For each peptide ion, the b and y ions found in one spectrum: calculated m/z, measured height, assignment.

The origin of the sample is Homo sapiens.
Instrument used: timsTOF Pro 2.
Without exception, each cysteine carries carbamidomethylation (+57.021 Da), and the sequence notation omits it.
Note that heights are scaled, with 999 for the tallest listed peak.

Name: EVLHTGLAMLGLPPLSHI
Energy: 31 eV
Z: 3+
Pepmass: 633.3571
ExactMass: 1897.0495
peakList:
  - {mz: 1235.682, height: 361, annotation: "b12"}
  - {mz: 1122.598, height: 85, annotation: "b11"}
  - {mz: 952.492, height: 850, annotation: "b9"}
  - {mz: 835.477, height: 659, annotation: "y16++"}
  - {mz: 833.488, height: 659, annotation: "y8"}
  - {mz: 821.452, height: 397, annotation: "b8"}
  - {mz: 750.414, height: 716, annotation: "b7"}
  - {mz: 663.382, height: 460, annotation: "y6"}
  - {mz: 637.330, height: 999, annotation: "b6"}
  - {mz: 618.344, height: 453, annotation: "b12++"}
  - {mz: 580.309, height: 524, annotation: "b5"}
  - {mz: 566.330, height: 553, annotation: "y5"}
  - {mz: 533.292, height: 177, annotation: "b10++"}
  - {mz: 476.750, height: 135, annotation: "b9++"}

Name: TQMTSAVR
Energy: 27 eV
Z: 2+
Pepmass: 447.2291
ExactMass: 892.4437
peakList:
  - {mz: 792.403, height: 353, annotation: "y7"}
  - {mz: 664.345, height: 999, annotation: "y6"}
  - {mz: 620.271, height: 523, annotation: "b6"}
  - {mz: 533.304, height: 917, annotation: "y5"}
  - {mz: 432.257, height: 652, annotation: "y4"}

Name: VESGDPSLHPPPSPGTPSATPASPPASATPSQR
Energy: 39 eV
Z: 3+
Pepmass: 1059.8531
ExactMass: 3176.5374
peakList:
  - {mz: 1300.617, height: 351, annotation: "b13"}
  - {mz: 1266.644, height: 553, annotation: "y13"}
  - {mz: 1132.545, height: 934, annotation: "b24++"}
  - {mz: 1084.019, height: 904, annotation: "b23++"}
  - {mz: 1011.522, height: 238, annotation: "y10"}
  - {mz: 956.458, height: 850, annotation: "b20++"}
  - {mz: 922.427, height: 606, annotation: "b9"}
  - {mz: 905.934, height: 619, annotation: "b19++"}
  - {mz: 811.910, height: 999, annotation: "y17++"}
  - {mz: 746.379, height: 547, annotation: "y7"}
  - {mz: 659.347, height: 369, annotation: "y6"}
  - {mz: 588.310, height: 357, annotation: "y5"}
  - {mz: 506.265, height: 738, annotation: "y10++"}
  - {mz: 487.262, height: 500, annotation: "y4"}

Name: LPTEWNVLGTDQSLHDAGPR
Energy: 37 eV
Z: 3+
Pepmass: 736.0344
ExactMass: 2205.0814
peakList:
  - {mz: 1366.671, height: 184, annotation: "y13"}
  - {mz: 1354.664, height: 255, annotation: "b12"}
  - {mz: 1253.587, height: 206, annotation: "y12"}
  - {mz: 1196.565, height: 160, annotation: "y11"}
  - {mz: 1047.006, height: 286, annotation: "y19++"}
  - {mz: 1010.531, height: 151, annotation: "b9"}
  - {mz: 998.480, height: 627, annotation: "y18++"}
  - {mz: 980.491, height: 323, annotation: "y9"}
  - {mz: 953.509, height: 31, annotation: "b8"}
  - {mz: 947.956, height: 274, annotation: "y17++"}
  - {mz: 939.455, height: 101, annotation: "b17++"}
  - {mz: 883.434, height: 350, annotation: "y16++"}
  - {mz: 852.432, height: 184, annotation: "y8"}
  - {mz: 846.423, height: 227, annotation: "b15++"}
  - {mz: 840.425, height: 747, annotation: "b7"}
  - {mz: 790.395, height: 433, annotation: "y15++"}
  - {mz: 765.400, height: 230, annotation: "y7"}
  - {mz: 741.357, height: 483, annotation: "b6"}
  - {mz: 733.373, height: 384, annotation: "y14++"}
  - {mz: 683.839, height: 999, annotation: "y13++"}
  - {mz: 652.316, height: 489, annotation: "y6"}
  - {mz: 627.314, height: 476, annotation: "b5"}
  - {mz: 627.297, height: 624, annotation: "y12++"}
  - {mz: 548.263, height: 335, annotation: "y10++"}
  - {mz: 515.257, height: 535, annotation: "y5"}
  - {mz: 441.234, height: 323, annotation: "b4"}
  - {mz: 400.230, height: 175, annotation: "y4"}
  - {mz: 329.193, height: 200, annotation: "y3"}
  - {mz: 326.662, height: 599, annotation: "y6++"}
  - {mz: 312.192, height: 261, annotation: "b3"}